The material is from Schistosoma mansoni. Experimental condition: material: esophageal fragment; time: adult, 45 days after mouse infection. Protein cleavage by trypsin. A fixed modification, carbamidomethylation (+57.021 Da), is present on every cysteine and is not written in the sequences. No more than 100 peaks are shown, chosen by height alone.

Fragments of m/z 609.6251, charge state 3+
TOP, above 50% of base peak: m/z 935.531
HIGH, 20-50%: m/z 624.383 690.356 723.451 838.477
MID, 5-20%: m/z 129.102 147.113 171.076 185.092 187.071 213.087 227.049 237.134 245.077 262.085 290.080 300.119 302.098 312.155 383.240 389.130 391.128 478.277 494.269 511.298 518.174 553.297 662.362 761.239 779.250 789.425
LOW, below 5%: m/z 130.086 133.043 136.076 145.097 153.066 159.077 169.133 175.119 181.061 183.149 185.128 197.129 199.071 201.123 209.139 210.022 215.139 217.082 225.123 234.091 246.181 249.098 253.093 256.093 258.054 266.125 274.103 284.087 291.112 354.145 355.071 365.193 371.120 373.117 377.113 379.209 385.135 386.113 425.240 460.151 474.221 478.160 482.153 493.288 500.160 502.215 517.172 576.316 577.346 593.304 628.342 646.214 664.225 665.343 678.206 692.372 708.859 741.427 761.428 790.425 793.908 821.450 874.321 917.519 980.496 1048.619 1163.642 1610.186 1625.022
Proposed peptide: TCESGEDLPDVLQHVK [confident, 99%]
Formula: C76H123N21O29S
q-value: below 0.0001
Organism: Schistosoma mansoni
Stretches of unproven order: T1-C2, G5-E6
Fragment ions:
| m/z | ion |
|---|---|
| 147.113 | y1+ |
| 246.181 | y2+ |
| 383.240 | y3+ |
| 511.298 | y4+ |
| 624.383 | y5+ |
| 723.451 | y6+ |
| 838.477 | y7+ |
| 935.531 | y8+ |
| 1048.619 | y9+ |
| 1163.642 | y10+ |
| 262.085 | b2+ |
| 391.128 | b3+ |
| 478.160 | b4+ |
| 664.225 | b6+ |
| 779.250 | b7+ |
| 129.102 | y1-H2O+ |
| 130.086 | y1-NH3+ |
| 493.288 | y4-H2O+ |
| 494.269 | y4-NH3+ |
| 821.450 | y7-NH3+ |
| 917.519 | y8-H2O+ |
| 373.117 | b3-H2O+ |
| 460.151 | b4-H2O+ |
| 517.172 | b5-H2O+ |
| 646.214 | b6-H2O+ |
| 761.239 | b7-H2O+ |
| 874.321 | b8-H2O+ |
| 234.091 | a2+ |
| 159.077 | int GE-CO |
| 185.092 | int PD-CO |
| 187.071 | int GE |
| 199.071 | int ES-H2O |
| 209.139 | int HV-CO |
| 213.087 | int PD |
| 217.082 | int ES |
| 237.134 | int HV |
| 245.077 | int ED |
| 256.093 | int ESG-H2O |
| 266.125 | int QH |
| 274.103 | int ESG |
| 284.087 | int GED-H2O |
| 290.080 | int CE |
| 302.098 | int GED |
| 312.155 | int PDV |
| 365.193 | int QHV |
| 377.113 | int CES |
| 379.209 | int LQH |
| 389.130 | int SGED |
| 425.240 | int LPDV |
| 478.277 | int VLQH |
| 553.297 | int PDVLQ |
| 690.356 | int PDVLQH |
| 133.043 | immonium C(cam) |